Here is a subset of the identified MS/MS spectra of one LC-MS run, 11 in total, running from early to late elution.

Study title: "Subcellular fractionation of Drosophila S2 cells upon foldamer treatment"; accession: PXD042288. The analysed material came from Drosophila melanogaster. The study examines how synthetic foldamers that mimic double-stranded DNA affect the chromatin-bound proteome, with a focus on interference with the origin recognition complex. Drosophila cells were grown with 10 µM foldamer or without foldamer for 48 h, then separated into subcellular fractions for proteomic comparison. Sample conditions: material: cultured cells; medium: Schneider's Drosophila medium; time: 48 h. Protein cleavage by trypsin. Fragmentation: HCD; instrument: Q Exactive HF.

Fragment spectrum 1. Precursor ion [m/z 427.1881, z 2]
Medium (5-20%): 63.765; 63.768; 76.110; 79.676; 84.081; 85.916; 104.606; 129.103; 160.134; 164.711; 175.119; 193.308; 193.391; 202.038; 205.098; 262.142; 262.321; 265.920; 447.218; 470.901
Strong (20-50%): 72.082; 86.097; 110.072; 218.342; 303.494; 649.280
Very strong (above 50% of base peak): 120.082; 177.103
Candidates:
1. GFSDNADK - 0.90
Theoretical neutral mass: 852.3614 Da
Share of listed intensity explained: 45%
From protein: Karst, isoform E (kst, A8JNJ6)
Organism: Drosophila melanogaster
Order not fixed by the main ion series: G1-F2, S3-D4, N5-A6, D7-K8
Marked peaks:
262.142	y2
447.218	y4
649.280	y6
205.098	b2
129.103	y1-H2O
177.103	a2
84.081	imm. K-NH3
120.082	imm. F

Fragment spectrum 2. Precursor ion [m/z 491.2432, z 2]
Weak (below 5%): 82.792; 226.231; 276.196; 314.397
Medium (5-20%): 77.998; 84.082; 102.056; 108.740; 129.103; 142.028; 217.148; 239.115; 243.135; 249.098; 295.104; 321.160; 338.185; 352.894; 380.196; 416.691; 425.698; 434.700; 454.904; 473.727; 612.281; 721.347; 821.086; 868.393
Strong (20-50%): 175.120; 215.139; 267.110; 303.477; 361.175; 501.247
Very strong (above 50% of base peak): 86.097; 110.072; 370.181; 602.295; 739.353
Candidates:
1. IEHTYYR - 0.99
Theoretical neutral mass: 980.4716 Da
Share of listed intensity explained: 82%
From protein: DNA damage-binding protein 1 (pic, Q9XYZ5)
Organism: Drosophila melanogaster
Order not fixed by the main ion series: none
Marked peaks:
175.120	y1
338.185	y2
501.247	y3
602.295	y4
739.353	y5
370.181	y5++
868.393	y6
434.700	y6++
243.135	b2
380.196	b3
321.160	y2-NH3
721.347	y5-H2O
361.175	y5-H2O++
425.698	y6-H2O++
215.139	a2
239.115	int HT
249.098	int EH-H2O
267.110	int EH
86.097	imm. L/I
102.056	imm. E
110.072	imm. H

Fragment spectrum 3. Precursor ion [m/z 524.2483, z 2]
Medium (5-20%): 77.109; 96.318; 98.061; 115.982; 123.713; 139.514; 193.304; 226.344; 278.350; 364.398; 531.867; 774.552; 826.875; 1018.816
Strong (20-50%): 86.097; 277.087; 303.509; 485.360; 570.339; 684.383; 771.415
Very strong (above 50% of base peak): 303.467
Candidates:
1. M[Oxidation]ESNPANLR - 0.90
Theoretical neutral mass: 1046.4815 Da
Share of listed intensity explained: 27%
From protein: MMS19 nucleotide excision repair protein (Mms19, Q95U54)
Organism: Drosophila melanogaster
Order not fixed by the main ion series: M1-E2, P5-R9
Marked peaks:
570.339	y5
684.383	y6
771.415	y7
277.087	b2
86.097	imm. L/I

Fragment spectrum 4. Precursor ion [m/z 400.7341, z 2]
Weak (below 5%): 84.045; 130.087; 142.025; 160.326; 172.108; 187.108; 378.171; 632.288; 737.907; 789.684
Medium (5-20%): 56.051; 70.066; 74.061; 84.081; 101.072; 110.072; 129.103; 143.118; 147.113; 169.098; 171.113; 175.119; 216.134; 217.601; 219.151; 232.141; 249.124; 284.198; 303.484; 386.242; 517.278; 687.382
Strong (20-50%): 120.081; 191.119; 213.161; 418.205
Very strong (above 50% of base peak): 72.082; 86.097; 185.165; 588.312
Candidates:
1. IVAVGEGR - 0.99
Theoretical neutral mass: 799.4552 Da
Share of listed intensity explained: 65%
Order not fixed by the main ion series: G5-E6
Marked peaks:
175.119	y1
232.141	y2
418.205	y4
517.278	y5
588.312	y6
687.382	y7
213.161	b2
284.198	b3
185.165	a2
143.118	int VA-CO
171.113	int VA
72.082	imm. V
84.045	imm. E-H2O
86.097	imm. L/I

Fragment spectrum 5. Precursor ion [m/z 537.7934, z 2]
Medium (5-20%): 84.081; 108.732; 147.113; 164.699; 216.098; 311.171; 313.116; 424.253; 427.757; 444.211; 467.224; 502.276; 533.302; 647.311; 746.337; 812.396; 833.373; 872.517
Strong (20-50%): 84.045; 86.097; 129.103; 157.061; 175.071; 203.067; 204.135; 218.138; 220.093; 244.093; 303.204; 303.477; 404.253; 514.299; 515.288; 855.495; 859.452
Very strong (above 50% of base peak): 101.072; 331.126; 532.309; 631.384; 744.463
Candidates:
1. SDQLVQTVGK - 0.99
Theoretical neutral mass: 1073.5717 Da
Share of listed intensity explained: 77%
Order not fixed by the main ion series: S1-D2
Marked peaks:
147.113	y1
204.135	y2
303.204	y3
404.253	y4
532.309	y5
631.384	y6
744.463	y7
872.517	y8
203.067	b2
331.126	b3
444.211	b4
129.103	y1-H2O
514.299	y5-H2O
515.288	y5-NH3
855.495	y8-NH3
427.757	y8-H2O++
313.116	b3-H2O
175.071	a2
216.098	int DQ-CO
244.093	int DQ
84.045	imm. Q-NH3
84.081	imm. K-NH3
86.097	imm. L/I
101.072	imm. Q

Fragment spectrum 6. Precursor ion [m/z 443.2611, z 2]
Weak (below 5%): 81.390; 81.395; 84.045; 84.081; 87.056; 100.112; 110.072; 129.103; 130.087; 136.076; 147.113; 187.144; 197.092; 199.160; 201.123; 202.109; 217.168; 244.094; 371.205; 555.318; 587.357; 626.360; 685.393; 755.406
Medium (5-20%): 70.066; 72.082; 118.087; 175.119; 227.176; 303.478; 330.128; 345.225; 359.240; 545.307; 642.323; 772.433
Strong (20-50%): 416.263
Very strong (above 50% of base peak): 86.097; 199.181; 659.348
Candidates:
1. LLNEAGIR - 0.99
Theoretical neutral mass: 884.5080 Da
Share of listed intensity explained: 75%
From protein: Bifunctional phosphoribosylaminoimidazole carboxylase/phosphoribosylaminoimidazole succinocarboxamide synthetase (Paics, Q9I7S8)
Organism: Drosophila melanogaster
Order not fixed by the main ion series: G6-I7
Marked peaks:
175.119	y1
345.225	y3
416.263	y4
545.307	y5
659.348	y6
772.433	y7
227.176	b2
642.323	y6-NH3
755.406	y7-NH3
199.181	a2
244.094	int NE
84.045	imm. E-H2O
86.097	imm. L/I
87.056	imm. N

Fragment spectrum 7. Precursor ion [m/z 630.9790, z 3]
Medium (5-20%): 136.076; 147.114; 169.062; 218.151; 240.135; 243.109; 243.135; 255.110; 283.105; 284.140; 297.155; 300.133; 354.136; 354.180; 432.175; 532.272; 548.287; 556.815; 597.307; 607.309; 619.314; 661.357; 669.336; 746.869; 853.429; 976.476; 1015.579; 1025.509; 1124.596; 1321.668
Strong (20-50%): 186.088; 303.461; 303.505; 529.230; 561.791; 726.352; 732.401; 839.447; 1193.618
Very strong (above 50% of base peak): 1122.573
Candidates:
1. GQGGVGNGAAPWIGHANEAK - 0.99
Theoretical neutral mass: 1889.9133 Da
Share of listed intensity explained: 64%
From protein: Synapse-associated protein of 47 kDa (Sap47, Q960T2)
Organism: Drosophila melanogaster
Order not fixed by the main ion series: G1-Q2, G6-N7, G8-A9, A16-E18
Marked peaks:
147.114	y1
218.151	y2
532.272	y5
669.336	y6
726.352	y7
839.447	y8
1025.509	y9
1122.573	y10
561.791	y10++
1193.618	y11
597.307	y11++
1321.668	y13
746.869	y15++
853.429	y18++
186.088	b2
243.109	b3
300.133	b4
169.062	b2-NH3
283.105	b4-NH3
240.135	int AAP
284.140	int PW
297.155	int GAAP

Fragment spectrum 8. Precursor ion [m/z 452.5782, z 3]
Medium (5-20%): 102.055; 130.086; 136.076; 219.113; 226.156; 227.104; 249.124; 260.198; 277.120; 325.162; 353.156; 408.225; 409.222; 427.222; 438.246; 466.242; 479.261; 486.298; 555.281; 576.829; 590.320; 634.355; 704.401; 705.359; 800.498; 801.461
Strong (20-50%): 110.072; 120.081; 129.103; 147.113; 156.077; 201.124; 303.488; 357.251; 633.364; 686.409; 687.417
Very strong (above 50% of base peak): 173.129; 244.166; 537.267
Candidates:
1. EAKPEPAFELPK - 0.99
Theoretical neutral mass: 1354.7133 Da
Share of listed intensity explained: 54%
From protein: La protein homolog (La, P40796)
Organism: Drosophila melanogaster
Order not fixed by the main ion series: E1-E5
Marked peaks:
147.113	y1
244.166	y2
357.251	y3
486.298	y4
633.364	y5
704.401	y6
801.461	y7
555.281	b5
129.103	y1-H2O
130.086	y1-NH3
226.156	y2-H2O
408.225	b4-H2O
537.267	b5-H2O
705.359	b7-H2O
102.055	a1
219.113	int AF
227.104	int PE
249.124	int FE-CO
277.120	int FE
120.081	imm. F

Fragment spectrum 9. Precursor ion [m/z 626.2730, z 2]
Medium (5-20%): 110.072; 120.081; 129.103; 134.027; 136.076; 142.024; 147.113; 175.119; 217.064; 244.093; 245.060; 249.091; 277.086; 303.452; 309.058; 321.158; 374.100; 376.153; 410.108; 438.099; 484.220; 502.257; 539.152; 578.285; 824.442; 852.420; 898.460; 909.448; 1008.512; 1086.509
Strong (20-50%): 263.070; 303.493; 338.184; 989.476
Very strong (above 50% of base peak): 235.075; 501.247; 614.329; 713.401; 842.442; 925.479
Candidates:
1. TC[+58.0055]M[+15.9949]EVLYYR - 0.90
From protein: Proteasome subunit beta type-4 (Prosbeta7, Q9VNA5)
Organism: Drosophila melanogaster
Marked peaks:
175.119	y1
338.184	y2
501.247	y3
614.329	y4
713.401	y5
842.442	y6
989.476	y7
263.070	b2
410.108	b3
539.152	b4
321.158	y2-NH3
484.220	y3-NH3
824.442	y6-H2O
925.479	y7-CH4SO
245.060	b2-H2O
235.075	a2
249.091	int M[+15.9949]E-CO
277.086	int M[+15.9949]E
309.058	int C[+58.0055]M[+15.9949]
376.153	int M[+15.9949]EV
438.099	int C[+58.0055]M[+15.9949]E
136.076	imm. Y

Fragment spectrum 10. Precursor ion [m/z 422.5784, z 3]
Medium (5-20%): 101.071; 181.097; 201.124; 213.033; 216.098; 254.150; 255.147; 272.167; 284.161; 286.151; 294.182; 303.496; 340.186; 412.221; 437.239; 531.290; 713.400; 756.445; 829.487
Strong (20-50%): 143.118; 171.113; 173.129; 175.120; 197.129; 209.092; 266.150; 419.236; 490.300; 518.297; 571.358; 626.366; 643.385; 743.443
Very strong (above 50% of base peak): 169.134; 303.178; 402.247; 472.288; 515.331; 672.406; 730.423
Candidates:
1. EPIPVSQLVQR - 0.99
Theoretical neutral mass: 1264.7139 Da
Share of listed intensity explained: 58%
From protein: Proteasome subunit alpha type-2 (Prosalpha2, P40301)
Organism: Drosophila melanogaster
Order not fixed by the main ion series: E1-I3
Marked peaks:
175.120	y1
303.178	y2
402.247	y3
515.331	y4
643.385	y5
730.423	y6
829.487	y7
340.186	b3
437.239	b4
286.151	y2-NH3
626.366	y5-NH3
713.400	y6-NH3
209.092	b2-H2O
419.236	b4-H2O
518.297	b5-H2O
169.134	int PV-CO
197.129	int PV
216.098	int SQ
266.150	int PVS-H2O
284.161	int PVS
412.221	int PVSQ
101.071	imm. Q

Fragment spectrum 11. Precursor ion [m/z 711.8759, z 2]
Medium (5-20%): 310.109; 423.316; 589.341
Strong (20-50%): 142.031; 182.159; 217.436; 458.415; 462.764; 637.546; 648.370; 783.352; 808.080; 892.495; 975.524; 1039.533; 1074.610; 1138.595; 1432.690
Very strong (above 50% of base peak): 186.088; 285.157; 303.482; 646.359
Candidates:
1. ANVVM[Oxidation]FVGLQGSGK - 0.90
Theoretical neutral mass: 1421.7337 Da
Share of listed intensity explained: 41%
From protein: Signal recognition particle 54 kDa protein (Srp54k, Q8T3P8)
Organism: Drosophila melanogaster
Order not fixed by the main ion series: A1-N2, F6-V7, L9-K14
Marked peaks:
589.341	y6
646.359	y7
892.495	y9
1039.533	y10
1138.595	y11
186.088	b2
285.157	b3